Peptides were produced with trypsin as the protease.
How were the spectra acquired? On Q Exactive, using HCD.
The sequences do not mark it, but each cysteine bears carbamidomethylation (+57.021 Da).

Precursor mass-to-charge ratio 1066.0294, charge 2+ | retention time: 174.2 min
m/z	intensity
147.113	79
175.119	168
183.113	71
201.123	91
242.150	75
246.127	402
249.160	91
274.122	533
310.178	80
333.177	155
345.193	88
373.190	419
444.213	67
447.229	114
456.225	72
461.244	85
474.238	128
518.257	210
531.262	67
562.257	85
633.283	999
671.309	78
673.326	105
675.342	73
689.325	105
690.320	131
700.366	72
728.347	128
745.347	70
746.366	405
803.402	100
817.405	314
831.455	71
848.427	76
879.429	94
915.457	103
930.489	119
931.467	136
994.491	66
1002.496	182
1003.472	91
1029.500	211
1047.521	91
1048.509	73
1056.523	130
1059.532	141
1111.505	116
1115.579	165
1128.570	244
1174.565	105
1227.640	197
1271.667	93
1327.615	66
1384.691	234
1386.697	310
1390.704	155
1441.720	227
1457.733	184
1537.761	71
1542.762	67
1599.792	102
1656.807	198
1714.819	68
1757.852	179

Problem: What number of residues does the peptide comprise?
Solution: A total of 21 residues.

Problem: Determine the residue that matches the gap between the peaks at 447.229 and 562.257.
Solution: A gap of 115.028 fits aspartate (D), residue mass 115.027.

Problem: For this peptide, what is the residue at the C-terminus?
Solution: Arginine, symbol R.

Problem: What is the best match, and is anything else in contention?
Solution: MVSVEQAN(deam)GVLAQIQDAGSGR [near certain, 99%]

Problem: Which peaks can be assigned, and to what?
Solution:
m/z 175.119: y1
m/z 447.229: y5
m/z 562.257: y6
m/z 690.320: y7
m/z 803.402: y8
m/z 931.467: y9
m/z 1002.496: y10
m/z 1115.579: y11
m/z 1271.667: y13
m/z 1386.697: y14
m/z 1457.733: y15
m/z 1714.819: y17
m/z 745.347: b7
m/z 1441.720: b14

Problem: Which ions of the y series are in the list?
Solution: y1, y5, y6, y7, y8, y9, y10, y11, y13, y14, y15 and y17.

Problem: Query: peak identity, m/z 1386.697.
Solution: The peak at m/z 1386.697 comes from y14, that is, the last 14 residues (NGVLAQIQDAGSGR), charge 1+.

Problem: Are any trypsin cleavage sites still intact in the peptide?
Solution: None present.

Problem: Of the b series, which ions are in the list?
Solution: b7 and b14.